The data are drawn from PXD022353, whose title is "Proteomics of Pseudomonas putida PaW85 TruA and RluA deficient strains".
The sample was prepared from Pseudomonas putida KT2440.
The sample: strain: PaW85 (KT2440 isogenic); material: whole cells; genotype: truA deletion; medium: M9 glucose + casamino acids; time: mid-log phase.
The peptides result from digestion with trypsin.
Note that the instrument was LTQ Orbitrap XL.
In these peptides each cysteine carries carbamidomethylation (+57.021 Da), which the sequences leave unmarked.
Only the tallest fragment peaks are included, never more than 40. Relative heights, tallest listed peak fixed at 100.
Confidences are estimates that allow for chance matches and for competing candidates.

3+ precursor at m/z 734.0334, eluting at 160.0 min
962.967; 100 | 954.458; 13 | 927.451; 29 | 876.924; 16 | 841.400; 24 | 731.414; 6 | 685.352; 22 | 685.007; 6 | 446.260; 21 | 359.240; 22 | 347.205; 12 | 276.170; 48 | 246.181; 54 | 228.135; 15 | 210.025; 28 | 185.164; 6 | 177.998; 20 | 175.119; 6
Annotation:
246.181	y2+ +VK
446.260	y4+ +AE
731.414	y6+ +WV
841.400	y14++
876.924	y15++ +A
927.451	y16++ +T
962.967	y17++ +A
685.007	y18+++ +K
276.170	b2+ +FK
347.205	b3+ +A
954.458	y17-NH3++
Best match: FKATATSQEDFDKWVAEVK (90%)
PTMs: none; Molecular formula: C100H150N24O32; Calculated monoisotopic mass: 2199.0848 Da; Mass error: -2.9 ppm; Cleavages seen: 8 of 18; Neutral mass: 2199.078 Da; Order not fixed by the main ion series: T6-K13, W14-V15, A16-E17, V18-K19